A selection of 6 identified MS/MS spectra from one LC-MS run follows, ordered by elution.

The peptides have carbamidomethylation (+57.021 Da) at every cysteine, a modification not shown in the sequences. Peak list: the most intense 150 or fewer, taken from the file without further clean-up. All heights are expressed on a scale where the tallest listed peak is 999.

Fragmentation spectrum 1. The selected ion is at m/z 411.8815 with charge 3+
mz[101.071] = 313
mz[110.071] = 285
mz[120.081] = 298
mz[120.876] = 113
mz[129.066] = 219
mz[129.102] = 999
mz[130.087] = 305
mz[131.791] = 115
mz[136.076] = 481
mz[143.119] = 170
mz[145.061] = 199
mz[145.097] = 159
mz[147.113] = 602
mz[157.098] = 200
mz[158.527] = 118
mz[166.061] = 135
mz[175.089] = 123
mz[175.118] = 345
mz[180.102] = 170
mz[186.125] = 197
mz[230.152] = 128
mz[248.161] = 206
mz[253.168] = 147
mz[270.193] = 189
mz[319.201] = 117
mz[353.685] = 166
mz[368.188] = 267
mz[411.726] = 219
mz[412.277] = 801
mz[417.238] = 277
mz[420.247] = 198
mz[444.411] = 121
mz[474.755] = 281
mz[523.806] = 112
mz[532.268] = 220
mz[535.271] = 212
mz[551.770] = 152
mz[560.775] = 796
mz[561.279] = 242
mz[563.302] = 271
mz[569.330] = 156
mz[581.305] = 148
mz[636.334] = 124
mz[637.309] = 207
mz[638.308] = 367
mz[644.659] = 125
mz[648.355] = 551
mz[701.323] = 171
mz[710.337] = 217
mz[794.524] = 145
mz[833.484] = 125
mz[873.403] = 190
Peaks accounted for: y1-H2O (129.102); y11++ (560.775); y1 (147.113); y6 (648.355); y1-NH3 (130.087); y9++ (474.755); y8++ (417.238); y11++ M+1 (561.279); y10++ (532.268); y5 (535.271); y2 (248.161); y4 (420.247); a2 (143.119); y11-H2O++ (551.770); y2-H2O (230.152); y8 (833.484); y3 (319.201)
ID: LGDDGKIDTATK, firm, 99%
Elemental formula: C51H88N14O21; Theoretical neutral mass: 1232.6248 Da; Precursor mass error: -1.8 ppm; Cleavages seen: 10 of 11

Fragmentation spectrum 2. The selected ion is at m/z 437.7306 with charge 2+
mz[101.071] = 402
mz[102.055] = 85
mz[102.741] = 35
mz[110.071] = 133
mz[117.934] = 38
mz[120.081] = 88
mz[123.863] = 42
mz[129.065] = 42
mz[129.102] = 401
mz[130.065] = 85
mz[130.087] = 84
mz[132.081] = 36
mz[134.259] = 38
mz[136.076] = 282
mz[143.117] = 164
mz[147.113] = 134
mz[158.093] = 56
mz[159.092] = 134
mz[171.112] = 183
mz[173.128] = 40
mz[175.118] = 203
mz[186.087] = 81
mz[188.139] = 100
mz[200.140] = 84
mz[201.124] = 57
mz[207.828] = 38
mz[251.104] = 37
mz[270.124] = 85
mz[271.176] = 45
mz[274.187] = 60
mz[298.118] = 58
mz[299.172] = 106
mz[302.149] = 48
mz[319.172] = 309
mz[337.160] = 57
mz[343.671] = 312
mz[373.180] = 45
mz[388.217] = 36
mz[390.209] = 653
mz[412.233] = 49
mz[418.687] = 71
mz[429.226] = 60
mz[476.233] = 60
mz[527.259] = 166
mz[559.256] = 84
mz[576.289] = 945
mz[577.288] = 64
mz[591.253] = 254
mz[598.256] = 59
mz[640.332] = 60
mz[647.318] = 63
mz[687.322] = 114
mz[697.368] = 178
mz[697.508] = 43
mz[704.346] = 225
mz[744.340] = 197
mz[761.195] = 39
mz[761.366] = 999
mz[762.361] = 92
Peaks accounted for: y7 (761.366); y5 (576.289); y4 (390.209); immonium Q (101.071); y6-H2O++ (343.671); y3 (319.172); y6 (704.346); y1 (175.118); y7-NH3 (744.340); b2 (171.112); a2 (143.117); immonium W (159.092); y6-NH3 (687.322); b3 (299.172); y5-NH3 (559.256); GQ internal (186.087); y5 M+1 (577.288); y1-NH3 (158.093); y4-NH3 (373.180); a3 (271.176); AG internal (129.065)
ID: LGQWAGSR, firm, 99%
Elemental formula: C38H59N13O11; Theoretical neutral mass: 873.4457 Da; Precursor mass error: +1.1 ppm; Cleavages seen: 6 of 7

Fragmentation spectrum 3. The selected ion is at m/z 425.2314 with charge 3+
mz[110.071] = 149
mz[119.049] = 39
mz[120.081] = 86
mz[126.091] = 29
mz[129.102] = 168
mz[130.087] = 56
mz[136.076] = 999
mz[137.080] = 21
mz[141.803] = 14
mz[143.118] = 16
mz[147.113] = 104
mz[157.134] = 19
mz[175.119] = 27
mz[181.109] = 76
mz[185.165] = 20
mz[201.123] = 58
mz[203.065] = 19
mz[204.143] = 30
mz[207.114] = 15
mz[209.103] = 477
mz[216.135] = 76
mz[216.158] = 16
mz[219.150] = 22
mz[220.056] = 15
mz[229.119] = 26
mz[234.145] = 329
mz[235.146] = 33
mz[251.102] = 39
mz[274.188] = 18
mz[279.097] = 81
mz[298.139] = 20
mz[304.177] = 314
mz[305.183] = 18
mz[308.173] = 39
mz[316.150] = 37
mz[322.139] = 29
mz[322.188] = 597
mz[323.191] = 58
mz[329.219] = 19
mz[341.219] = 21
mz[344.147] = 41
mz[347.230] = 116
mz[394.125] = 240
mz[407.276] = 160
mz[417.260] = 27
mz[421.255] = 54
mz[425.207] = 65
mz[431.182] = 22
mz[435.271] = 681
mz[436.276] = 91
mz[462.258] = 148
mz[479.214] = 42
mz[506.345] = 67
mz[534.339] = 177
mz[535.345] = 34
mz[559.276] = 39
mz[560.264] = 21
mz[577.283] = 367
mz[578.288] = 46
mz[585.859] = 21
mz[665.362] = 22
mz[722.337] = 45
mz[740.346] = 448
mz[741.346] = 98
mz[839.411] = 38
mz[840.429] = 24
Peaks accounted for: immonium Y (136.076); b4 (435.271); b3 (322.188); b2 (209.103); y6 (740.346); y5 (577.283); y2 (234.145); b3-H2O (304.177); YDD internal (394.125); b5 (534.339); y1-H2O (129.102); a4 (407.276); immonium H (110.071); y4 (462.258); y3 (347.230); y1 (147.113); y6 M+1 (741.346); b4 M+1 (436.276); YD internal (279.097); a2 (181.109); y2-H2O (216.135); a5 (506.345); b3 M+1 (323.191); LS internal (201.123); y1-NH3 (130.087); y5 M+1 (578.288); y6-H2O (722.337); DDL internal (344.147); y5-H2O (559.276); YD-CO internal (251.102); y7 (839.411); DLS internal (316.150); b5 M+1 (535.345); y2 M+1 (235.146); b4-H2O (417.260); DL internal (229.119); immonium Y M+1 (137.080); DLS-H2O internal (298.139); y3-H2O (329.219); b3-H2O M+1 (305.183)
ID: HALIVYDDLSK, firm, 99%
Elemental formula: C58H92N14O18; Theoretical neutral mass: 1272.6714 Da; Precursor mass error: +0.8 ppm; Cleavages seen: 9 of 10

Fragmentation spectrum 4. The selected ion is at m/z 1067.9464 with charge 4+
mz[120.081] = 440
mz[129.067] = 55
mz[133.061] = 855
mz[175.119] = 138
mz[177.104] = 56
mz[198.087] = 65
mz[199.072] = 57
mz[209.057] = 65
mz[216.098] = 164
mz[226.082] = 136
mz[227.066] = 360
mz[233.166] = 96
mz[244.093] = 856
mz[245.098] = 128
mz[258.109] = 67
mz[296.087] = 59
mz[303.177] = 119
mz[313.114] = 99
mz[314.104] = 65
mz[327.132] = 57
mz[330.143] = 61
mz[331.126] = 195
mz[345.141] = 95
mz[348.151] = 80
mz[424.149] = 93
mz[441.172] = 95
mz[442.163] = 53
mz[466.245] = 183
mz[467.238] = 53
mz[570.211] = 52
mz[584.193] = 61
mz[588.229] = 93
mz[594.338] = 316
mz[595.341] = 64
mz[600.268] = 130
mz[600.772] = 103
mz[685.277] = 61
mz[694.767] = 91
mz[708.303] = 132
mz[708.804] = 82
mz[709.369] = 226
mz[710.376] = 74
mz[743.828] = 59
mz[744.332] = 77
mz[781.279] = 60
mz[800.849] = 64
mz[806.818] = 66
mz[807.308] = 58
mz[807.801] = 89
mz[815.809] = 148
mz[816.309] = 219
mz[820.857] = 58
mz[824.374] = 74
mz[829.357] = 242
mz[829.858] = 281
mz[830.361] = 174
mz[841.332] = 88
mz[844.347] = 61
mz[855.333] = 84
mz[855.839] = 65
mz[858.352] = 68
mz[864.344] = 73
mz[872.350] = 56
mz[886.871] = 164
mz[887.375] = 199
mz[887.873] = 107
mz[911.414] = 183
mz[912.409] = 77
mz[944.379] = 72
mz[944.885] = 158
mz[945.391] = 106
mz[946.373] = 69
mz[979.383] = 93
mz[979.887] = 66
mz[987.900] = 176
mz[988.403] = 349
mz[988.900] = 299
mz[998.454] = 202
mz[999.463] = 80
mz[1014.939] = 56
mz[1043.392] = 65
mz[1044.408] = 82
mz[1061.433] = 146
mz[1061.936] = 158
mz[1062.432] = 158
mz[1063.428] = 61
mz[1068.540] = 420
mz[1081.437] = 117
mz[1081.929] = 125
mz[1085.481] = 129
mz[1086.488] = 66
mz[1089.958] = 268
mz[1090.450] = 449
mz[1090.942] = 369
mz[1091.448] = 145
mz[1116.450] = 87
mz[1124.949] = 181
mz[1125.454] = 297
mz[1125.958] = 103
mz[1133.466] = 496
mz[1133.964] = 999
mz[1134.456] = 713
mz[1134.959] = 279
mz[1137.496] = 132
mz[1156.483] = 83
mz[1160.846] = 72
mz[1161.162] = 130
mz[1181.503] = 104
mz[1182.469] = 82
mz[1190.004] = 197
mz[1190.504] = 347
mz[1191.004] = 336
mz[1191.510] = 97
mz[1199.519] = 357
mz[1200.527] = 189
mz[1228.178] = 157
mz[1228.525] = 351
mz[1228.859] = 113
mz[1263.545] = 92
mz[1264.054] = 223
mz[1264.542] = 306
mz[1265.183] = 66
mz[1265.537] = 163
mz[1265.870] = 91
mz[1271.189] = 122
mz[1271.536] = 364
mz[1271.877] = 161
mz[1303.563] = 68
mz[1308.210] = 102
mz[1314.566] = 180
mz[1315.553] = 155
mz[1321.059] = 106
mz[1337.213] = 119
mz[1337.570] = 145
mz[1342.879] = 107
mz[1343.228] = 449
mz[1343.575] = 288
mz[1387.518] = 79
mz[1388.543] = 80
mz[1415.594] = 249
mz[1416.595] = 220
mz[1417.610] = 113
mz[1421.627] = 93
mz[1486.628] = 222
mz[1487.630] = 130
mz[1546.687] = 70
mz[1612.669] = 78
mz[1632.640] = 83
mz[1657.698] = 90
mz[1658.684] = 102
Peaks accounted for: y21++ M+1 (1133.964); b2 (244.093); y21++ M+2 (1134.456); y21++ (1133.466); y20++ M+1 (1090.450); immonium F (120.081); b2-NH3 (227.066); y10 (1199.519); y18++ M+1 (988.403); y22++ M+1 (1190.504); y22++ M+2 (1191.004); y4 (594.338); y18++ M+2 (988.900); y21-NH3++ M+1 (1125.454); y15++ M+1 (829.858); y21++ M+3 (1134.959); y20++ (1089.958); y12 (1415.594); y15++ (829.357); y5 (709.369); y23++ M+1 (1264.054); y13 (1486.628); y12 M+1 (1416.595); b15++ M+1 (816.309); y8 (998.454); y16++ M+1 (887.375); y22++ (1190.004); b3 (331.126); y10 M+1 (1200.527); y3 (466.245); y7 (911.414); y21-NH3++ (1124.949); y11 (1314.566); y18++ (987.900); y15++ M+2 (830.361); a2 (216.098); y16++ (886.871); y17++ M+1 (944.885); y19++ M+1 (1061.936); y19++ M+2 (1062.432); b15++ (815.809); y19++ (1061.433); y1 (175.119); b2-H2O (226.082); y12++ (708.303); y10++ (600.268); y13 M+1 (1487.630); y9 (1085.481); b2 M+1 (245.098); y2 (303.177); y20-NH3++ (1081.437); y12 M+2 (1417.610); y16++ M+2 (887.873); y17++ M+2 (945.391); y10-H2O (1181.503); y10++ M+1 (600.772); y21-NH3++ M+2 (1125.958); b3-H2O (313.114); y22++ M+3 (1191.510); b4-H2O (441.172); SQE internal (345.141); y18-NH3++ (979.383); b5 (588.229); y23++ (1263.545); y15 (1657.698); y12++ M+1 (708.804); y8 M+1 (999.463); y7 M+1 (912.409); y13++ M+1 (744.332); y6 (824.374); y5 M+1 (710.376); y17++ (944.379); QE internal (258.109); b15-H2O++ (806.818); y9 M+1 (1086.488); y18-NH3++ M+1 (979.887); b3-NH3 (314.104); y4 M+1 (595.341); y14++ (800.849); y13++ (743.828); b15-NH3++ (807.308); y15-NH3++ (820.857); SQE-H2O internal (327.132); b16++ (872.350); b4-NH3 (442.163); b5-H2O (570.211)
ID: DQSQESDASVDHESDIFISGFSDDGNATDNSSSDDKYQR, firm, 99%
Elemental formula: C172H254N50O78; Theoretical neutral mass: 4267.7446 Da; Precursor mass error: +2.8 ppm; Cleavages seen: 27 of 38

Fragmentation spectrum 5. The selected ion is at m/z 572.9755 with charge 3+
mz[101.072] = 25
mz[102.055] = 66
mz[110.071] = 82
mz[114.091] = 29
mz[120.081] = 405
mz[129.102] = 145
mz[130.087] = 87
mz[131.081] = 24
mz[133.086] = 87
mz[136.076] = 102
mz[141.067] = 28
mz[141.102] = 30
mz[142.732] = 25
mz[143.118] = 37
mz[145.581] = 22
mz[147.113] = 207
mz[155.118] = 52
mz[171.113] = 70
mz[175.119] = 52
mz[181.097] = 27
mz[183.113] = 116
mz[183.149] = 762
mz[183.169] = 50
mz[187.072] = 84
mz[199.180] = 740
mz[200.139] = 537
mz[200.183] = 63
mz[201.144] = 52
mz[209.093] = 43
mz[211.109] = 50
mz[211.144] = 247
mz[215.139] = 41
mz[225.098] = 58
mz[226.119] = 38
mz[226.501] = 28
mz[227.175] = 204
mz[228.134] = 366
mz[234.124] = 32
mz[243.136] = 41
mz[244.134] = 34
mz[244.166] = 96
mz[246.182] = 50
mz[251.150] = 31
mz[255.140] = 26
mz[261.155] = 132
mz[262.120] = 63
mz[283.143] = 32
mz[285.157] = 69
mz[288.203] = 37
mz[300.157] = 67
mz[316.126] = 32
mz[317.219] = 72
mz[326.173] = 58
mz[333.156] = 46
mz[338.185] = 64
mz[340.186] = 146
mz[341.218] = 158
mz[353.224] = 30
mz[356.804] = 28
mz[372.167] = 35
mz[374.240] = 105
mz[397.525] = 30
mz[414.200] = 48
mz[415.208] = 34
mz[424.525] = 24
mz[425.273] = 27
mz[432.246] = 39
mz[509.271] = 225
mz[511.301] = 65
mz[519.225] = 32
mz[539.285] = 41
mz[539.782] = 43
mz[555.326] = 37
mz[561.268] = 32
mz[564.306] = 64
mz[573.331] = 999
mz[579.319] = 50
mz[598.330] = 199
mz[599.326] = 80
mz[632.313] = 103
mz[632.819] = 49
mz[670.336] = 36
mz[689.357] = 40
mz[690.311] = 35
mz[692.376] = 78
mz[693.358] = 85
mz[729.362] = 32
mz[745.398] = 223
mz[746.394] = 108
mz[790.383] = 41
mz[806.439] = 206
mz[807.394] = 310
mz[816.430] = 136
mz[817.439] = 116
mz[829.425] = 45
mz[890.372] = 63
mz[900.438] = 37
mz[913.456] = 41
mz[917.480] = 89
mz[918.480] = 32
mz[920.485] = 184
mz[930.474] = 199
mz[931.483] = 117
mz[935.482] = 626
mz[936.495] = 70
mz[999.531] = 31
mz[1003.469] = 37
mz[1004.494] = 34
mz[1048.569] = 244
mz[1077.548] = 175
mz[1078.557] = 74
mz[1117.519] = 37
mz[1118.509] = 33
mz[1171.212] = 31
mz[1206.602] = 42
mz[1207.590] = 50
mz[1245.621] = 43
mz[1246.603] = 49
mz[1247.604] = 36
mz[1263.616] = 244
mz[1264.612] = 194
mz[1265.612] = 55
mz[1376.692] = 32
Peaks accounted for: a2 (199.180); immonium F (120.081); y11 (1263.616); y6 (745.398); y1 (147.113); b2 (227.175); y5 (598.330); y8 (930.474); y11 M+1 (1264.612); y9 (1077.548); b3 (341.218); y1-H2O (129.102); y7 (816.430); y2 (261.155); y8 M+1 (931.483); y7 M+1 (817.439); y6 M+1 (746.394); y3 (374.240); y11++ (632.313); y1-NH3 (130.087); immonium H (110.071); y9 M+1 (1078.557); NLG internal (285.157); LGE internal (300.157); immonium E (102.055); y4 (511.301); SHL internal (338.185); a2 M+1 (200.183); y11 M+2 (1265.612); y11++ M+1 (632.819); y11-NH3 (1246.603); NLGE internal (414.200); FNA internal (333.156); y11-H2O (1245.621); y9++ M+1 (539.782); b11 (1206.602); y9++ (539.285); y8-NH3 (913.456); y11-NH3 M+1 (1247.604); FSH internal (372.167); y2-NH3 (244.134); y12 (1376.692); y2++ (131.081)
ID: IINLGEFNAFSHLNK, firm, 99%
Elemental formula: C79H121N21O22; Theoretical neutral mass: 1715.8995 Da; Precursor mass error: +3.0 ppm; Cleavages seen: 12 of 14

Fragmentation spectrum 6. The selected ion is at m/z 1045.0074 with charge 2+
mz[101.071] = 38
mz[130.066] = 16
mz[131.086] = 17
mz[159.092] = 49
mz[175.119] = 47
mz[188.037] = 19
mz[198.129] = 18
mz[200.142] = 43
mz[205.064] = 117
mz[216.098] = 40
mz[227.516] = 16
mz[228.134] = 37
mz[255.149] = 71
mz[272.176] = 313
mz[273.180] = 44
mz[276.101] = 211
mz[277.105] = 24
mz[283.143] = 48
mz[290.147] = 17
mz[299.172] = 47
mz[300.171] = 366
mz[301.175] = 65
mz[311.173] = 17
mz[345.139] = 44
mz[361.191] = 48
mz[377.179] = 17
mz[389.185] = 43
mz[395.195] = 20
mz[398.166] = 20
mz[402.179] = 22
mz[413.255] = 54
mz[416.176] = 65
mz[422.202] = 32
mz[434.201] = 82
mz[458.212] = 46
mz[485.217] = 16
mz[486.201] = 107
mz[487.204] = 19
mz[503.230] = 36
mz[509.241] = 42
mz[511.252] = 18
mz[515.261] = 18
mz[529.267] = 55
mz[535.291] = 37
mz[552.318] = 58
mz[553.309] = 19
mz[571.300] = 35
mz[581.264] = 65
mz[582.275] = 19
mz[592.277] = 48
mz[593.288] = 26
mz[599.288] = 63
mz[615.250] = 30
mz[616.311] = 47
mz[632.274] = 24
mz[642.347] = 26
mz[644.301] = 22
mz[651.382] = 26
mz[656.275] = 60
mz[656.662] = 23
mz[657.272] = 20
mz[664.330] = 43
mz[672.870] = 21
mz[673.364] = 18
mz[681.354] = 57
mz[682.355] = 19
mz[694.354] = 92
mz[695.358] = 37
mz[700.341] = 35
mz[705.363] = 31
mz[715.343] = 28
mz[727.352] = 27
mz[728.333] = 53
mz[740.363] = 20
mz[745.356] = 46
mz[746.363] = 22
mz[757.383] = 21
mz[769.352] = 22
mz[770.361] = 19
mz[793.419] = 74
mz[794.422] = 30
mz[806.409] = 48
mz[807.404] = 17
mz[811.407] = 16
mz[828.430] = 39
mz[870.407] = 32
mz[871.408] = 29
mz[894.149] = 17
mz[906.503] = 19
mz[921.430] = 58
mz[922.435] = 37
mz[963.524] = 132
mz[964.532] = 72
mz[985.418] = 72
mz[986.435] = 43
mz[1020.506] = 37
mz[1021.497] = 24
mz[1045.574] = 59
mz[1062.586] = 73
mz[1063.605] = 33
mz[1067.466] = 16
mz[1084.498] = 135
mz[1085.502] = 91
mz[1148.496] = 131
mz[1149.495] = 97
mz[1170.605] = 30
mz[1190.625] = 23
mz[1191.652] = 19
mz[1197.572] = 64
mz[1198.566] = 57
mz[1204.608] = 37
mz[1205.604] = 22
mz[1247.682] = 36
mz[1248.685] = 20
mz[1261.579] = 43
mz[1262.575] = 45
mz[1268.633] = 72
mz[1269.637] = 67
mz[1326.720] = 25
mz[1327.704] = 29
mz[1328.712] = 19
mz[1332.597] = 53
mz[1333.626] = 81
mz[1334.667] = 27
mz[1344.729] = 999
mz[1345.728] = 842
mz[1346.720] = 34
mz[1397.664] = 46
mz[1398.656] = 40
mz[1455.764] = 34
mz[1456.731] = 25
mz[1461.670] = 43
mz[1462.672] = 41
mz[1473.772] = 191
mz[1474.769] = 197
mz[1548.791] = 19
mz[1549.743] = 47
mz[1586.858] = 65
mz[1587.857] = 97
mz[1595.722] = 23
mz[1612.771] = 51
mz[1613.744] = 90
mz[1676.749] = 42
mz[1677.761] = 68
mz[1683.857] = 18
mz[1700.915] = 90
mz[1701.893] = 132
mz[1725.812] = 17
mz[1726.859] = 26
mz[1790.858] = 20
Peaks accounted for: b2 (300.171); a2 (272.176); y9-CH4SO (1084.498); y9 (1148.496); y9 M+1 (1149.495); y9-CH4SO M+1 (1085.502); y8 (985.418); b14-NH3 (1677.761); SQEA internal (416.176); b2 M+1 (301.175); y5 (656.275); y8-CH4SO (921.430); b3 (413.255); y11 (1332.597); immonium W (159.092); y5-CH4SO (592.277); y7-CH4SO (806.409); y12-CH4SO (1397.664); y10 M+1 (1262.575); a2 M+1 (273.180); SQE internal (345.139); y12 (1461.670); y10 (1261.579); y4 (509.241); y14 (1676.749); y12 M+1 (1462.672); y12-CH4SO M+1 (1398.656); b7 (828.430); immonium Q (101.071); y8-CH4SO M+1 (922.435); y7 (870.407); y6-CH4SO (705.363); y7 M+1 (871.408); y6 (769.352); b6 (757.383); b6-NH3 (740.363); y3 (395.195); y6 M+1 (770.361); y3-H2O (377.179); b7-NH3 (811.407)
ID: WLISQEAIYDTIM[+15.9949]NM[+15.9949]TK, firm, 99%
Elemental formula: C92H145N21O30S2; Theoretical neutral mass: 2087.9908 Da; Precursor mass error: +4.5 ppm; Cleavages seen: 12 of 16

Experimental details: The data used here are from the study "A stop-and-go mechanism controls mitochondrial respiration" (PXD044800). The sample under study is from Saccharomyces cerevisiae. The study asks how assembly of respiratory complex IV and ATP synthase (complex V) is coordinated in yeast mitochondria, identifying the protein Mra1 as a brake on complex IV assembly. Mitochondria from wild-type and knockout yeast were analysed by complexome profiling (blue-native gel slices) and by differential label-free proteomics of triplicate mitochondrial preparations. The sample: material: mitochondria. The sample was digested using trypsin. Which instrument? Orbitrap Exploris 480.